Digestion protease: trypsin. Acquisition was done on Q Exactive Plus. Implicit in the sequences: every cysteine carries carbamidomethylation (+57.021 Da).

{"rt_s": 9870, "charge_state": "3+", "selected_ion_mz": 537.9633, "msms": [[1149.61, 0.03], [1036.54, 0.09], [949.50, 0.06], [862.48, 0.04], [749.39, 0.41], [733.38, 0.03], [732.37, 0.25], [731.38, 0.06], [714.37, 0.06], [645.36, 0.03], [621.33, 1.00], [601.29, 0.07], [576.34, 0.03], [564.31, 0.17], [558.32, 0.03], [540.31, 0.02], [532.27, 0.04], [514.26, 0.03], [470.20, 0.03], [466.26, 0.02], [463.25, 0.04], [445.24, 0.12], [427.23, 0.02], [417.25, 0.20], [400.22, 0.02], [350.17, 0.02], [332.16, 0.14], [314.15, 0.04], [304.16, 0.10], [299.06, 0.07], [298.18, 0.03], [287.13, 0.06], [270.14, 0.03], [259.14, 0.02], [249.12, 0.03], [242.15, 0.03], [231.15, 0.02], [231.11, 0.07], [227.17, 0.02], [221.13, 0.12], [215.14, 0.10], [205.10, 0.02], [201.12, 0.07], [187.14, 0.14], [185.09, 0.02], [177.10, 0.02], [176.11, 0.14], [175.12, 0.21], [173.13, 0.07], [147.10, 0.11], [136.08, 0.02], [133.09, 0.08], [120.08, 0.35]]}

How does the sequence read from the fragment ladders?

The neutral mass calculated from the precursor m/z 537.9633 and charge 3+ is 1610.868 Da.

For the y series, read from the C-terminus and start from water plus a proton (19.018):
y1 175.12: +156.10 = R
y2 304.16: +129.04 = E
y3 417.25: +113.09 = L/I
y4 564.31: +147.06 = F
y5 621.33: +57.02 = G
y6 749.39: +128.06 = Q
y7 862.48: +113.09 = L/I
y8 949.50: +87.02 = S
y9 1036.54: +87.04 = S
y10 1149.61: +113.07 = L/I
Last y -> MH+ (whole peptide): 462.27 = residues not identified by this step

b series (read from the N-terminus; start 1.007, a proton):
b2 249.12: +248.11 = perhaps F + T (order unknown)
b3 350.17: +101.05 = T
b4 463.25: +113.08 = L/I
b5 576.34: +113.09 = L/I

Partial sequence: (248.11 Da)TLLSSLQGFLER. L = Leu or Ile.

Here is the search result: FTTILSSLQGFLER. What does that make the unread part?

248.11 Da is FT, whose residues add up to 248.116.
Whole peptide: calculated 1610.867 Da, measured 1610.868.

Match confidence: confident
Labelled peaks: 175.12: y1, 304.16: y2, 417.25: y3, 564.31: y4, 621.33: y5, 749.39: y6, 862.48: y7, 949.50: y8, 1036.54: y9, 1149.61: y10, 249.12: b2, 350.17: b3, 463.25: b4, 576.34: b5, 287.13: y2-NH3, 400.22: y3-NH3, 731.38: y6-H2O, 732.37: y6-NH3, 466.26: y8-H2O++, 231.11: b2-H2O, 332.16: b3-H2O, 445.24: b4-H2O, 558.32: b5-H2O, 645.36: b6-H2O, 221.13: a2, 173.13: int(LS-CO), 177.10: int(GF-CO), 187.14: int(TI-CO), 201.12: int(LS), 205.10: int(GF), 215.14: int(TI), 227.17: int(IL), 242.15: int(LQ), 120.08: F immonium